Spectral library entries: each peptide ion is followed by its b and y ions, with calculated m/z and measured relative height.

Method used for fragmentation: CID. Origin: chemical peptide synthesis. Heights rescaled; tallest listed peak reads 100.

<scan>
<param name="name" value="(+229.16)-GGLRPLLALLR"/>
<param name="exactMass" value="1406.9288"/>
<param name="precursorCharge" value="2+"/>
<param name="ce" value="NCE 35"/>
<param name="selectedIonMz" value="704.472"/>
<x>287.192 288.203 344.213 349.750 355.729 398.276 401.287 412.271 457.297 468.813 472.324 476.327 504.332 532.869 560.874 561.380 585.408 613.398 617.416 698.492 710.451 795.545 823.535 936.619 951.646 1007.656 1064.730 1120.740 1121.752 1233.824</x>
<intensity>6 6 7 3 1 2 3 5 10 9 7 6 23 9 49 67 14 39 66 3 2 74 8 8 5 12 2 25 11 100</intensity>
<label>"b1" "y2" "b2" "y6++" "b5++" "y7++" "y3" "b6++" "b3" "b7++" "y4" "y8++" "b8++" "y9++" "b9++" "y10++" "y5" "b4" "b10++" "y6" "b5" "y7" "b6" "b7" "y8" "b8" "y9" "b9" "y10" "b10"</label>
</scan>

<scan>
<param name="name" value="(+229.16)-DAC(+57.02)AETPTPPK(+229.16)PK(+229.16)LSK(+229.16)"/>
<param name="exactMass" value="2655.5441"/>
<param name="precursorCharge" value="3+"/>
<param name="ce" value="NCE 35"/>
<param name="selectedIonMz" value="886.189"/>
<x>345.197 376.276 416.234 463.308 515.855 576.392 647.302 694.484 743.010 776.345 791.537 813.932 842.060 862.458 877.392 890.587 933.650 941.111 974.445 1005.632 1030.703 1041.087 1075.493 1097.629 1121.166 1141.145 1156.684 1485.013 1582.066 1626.856 1780.166</x>
<intensity>6 4 3 3 11 11 8 9 8 27 100 27 6 4 21 5 1 16 2 7 27 10 31 2 5 3 12 4 8 4 1</intensity>
<label>"b1" "y1" "b2" "y2" "y5++" "y3" "b4" "y6++" "y7++" "b5" "y8++" "b11++" "y9++" "b12++" "b6" "y10++" "y4" "y11++" "b7" "y12++" "y5" "b13++" "b8" "b14++" "y14++" "b15++" "y15++" "y7" "y8" "b11" "y10"</label>
</scan>

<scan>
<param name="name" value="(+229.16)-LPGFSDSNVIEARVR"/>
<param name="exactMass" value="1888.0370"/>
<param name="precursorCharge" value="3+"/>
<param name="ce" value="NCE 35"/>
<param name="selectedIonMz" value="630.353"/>
<x>251.166 274.187 315.688 343.254 372.230 421.764 430.288 440.307 478.785 497.328 501.326 522.301 579.815 644.397 696.865 725.376 731.429 743.452 773.902 808.436 842.521 846.456 857.970 933.488 1043.596 1047.531 1146.599 1388.726</x>
<intensity>8 2 10 22 3 3 1 1 2 5 7 41 1 8 1 4 5 9 100 13 2 23 8 2 3 7 2 2</intensity>
<label>"y4++" "y2" "y5++" "b1" "y6++" "y7++" "y3" "b2" "y8++" "b3" "y4" "y9++" "y10++" "b4" "y12++" "y13++" "b5" "y6" "y14++" "b13++" "y7" "b6" "b14++" "b7" "y9" "b8" "b9" "b11"</label>
</scan>

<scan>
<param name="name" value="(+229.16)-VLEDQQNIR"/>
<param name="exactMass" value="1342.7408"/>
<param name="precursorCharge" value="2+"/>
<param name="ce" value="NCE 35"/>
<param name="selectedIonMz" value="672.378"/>
<x>288.203 329.239 402.246 442.323 530.305 571.365 658.363 686.392 773.390 814.451 902.433 942.509 1015.517 1056.552 1169.636</x>
<intensity>2 18 1 15 2 27 100 100 21 11 14 8 43 14 8</intensity>
<label>"y2" "b1" "y3" "b2" "y4" "b3" "y5" "b4" "y6" "b5" "y7" "b6" "y8" "b7" "b8"</label>
</scan>

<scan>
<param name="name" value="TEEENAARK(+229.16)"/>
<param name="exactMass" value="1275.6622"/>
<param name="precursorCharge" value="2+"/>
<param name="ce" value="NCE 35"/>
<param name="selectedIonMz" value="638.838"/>
<x>231.098 337.729 360.140 376.276 394.751 451.204 459.272 523.793 532.377 588.315 603.414 674.451 745.300 788.494 901.401 917.537 1046.579</x>
<intensity>9 9 6 54 91 8 98 100 6 16 16 5 5 8 15 6 5</intensity>
<label>"b2" "y4++" "b3" "y1" "y5++" "b8++" "y6++" "y7++" "y2" "y8++" "y3" "y4" "b7" "y5" "b8" "y6" "y7"</label>
</scan>

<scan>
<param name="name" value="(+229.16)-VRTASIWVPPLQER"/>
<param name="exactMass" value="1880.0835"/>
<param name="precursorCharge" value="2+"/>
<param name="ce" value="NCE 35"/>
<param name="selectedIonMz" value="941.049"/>
<x>329.239 432.220 485.340 522.314 545.304 569.324 571.848 586.387 620.374 642.357 657.424 698.883 725.443 739.410 744.457 776.933 789.472 838.478 853.993 857.541 1024.557 1043.620 1137.641 1142.688 1224.674 1239.741 1295.711 1396.758 1449.878 1577.937 1706.979</x>
<intensity>7 2 12 7 2 7 7 2 12 7 2 2 5 100 5 12 5 23 14 12 21 33 7 100 12 2 14 19 5 2 28</intensity>
<label>"b1" "y3" "b2" "b7++" "y4" "y9++" "b8++" "b3" "b9++" "y5" "b4" "y12++" "b11++" "y6" "b5" "y13++" "b12++" "y7" "b13++" "b6" "y8" "b7" "y9" "b8" "y10" "b9" "y11" "y12" "b11" "b12" "b13"</label>
</scan>

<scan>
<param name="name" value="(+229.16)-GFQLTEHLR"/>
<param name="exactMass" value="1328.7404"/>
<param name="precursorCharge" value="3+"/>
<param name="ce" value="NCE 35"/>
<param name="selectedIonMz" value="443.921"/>
<x>175.119 213.135 277.656 287.192 288.203 328.180 384.722 425.262 434.260 521.780 522.285 554.305 562.319 578.322 655.352 675.403 768.436 776.450 905.493</x>
<intensity>8 16 3 2 20 37 14 57 19 12 10 74 100 10 86 39 15 6 7</intensity>
<label>"y1" "y3++" "y4++" "b1" "y2" "y5++" "y6++" "y3" "b2" "b7++" "y8++" "y4" "b3" "b8++" "y5" "b4" "y6" "b5" "b6"</label>
</scan>

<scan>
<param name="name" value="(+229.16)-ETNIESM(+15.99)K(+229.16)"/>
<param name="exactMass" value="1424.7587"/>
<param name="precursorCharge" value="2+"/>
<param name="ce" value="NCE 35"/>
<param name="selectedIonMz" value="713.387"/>
<x>359.213 376.276 460.260 523.311 534.284 574.303 610.343 687.387 739.386 816.430 852.470 903.462 966.513 1050.497 1067.560</x>
<intensity>42 29 21 7 2 40 57 60 30 100 14 28 14 8 31</intensity>
<label>"b1" "y1" "b2" "y2" "y7++" "b3" "y3" "b4" "y4" "b5" "y5" "b6" "y6" "b7" "y7"</label>
</scan>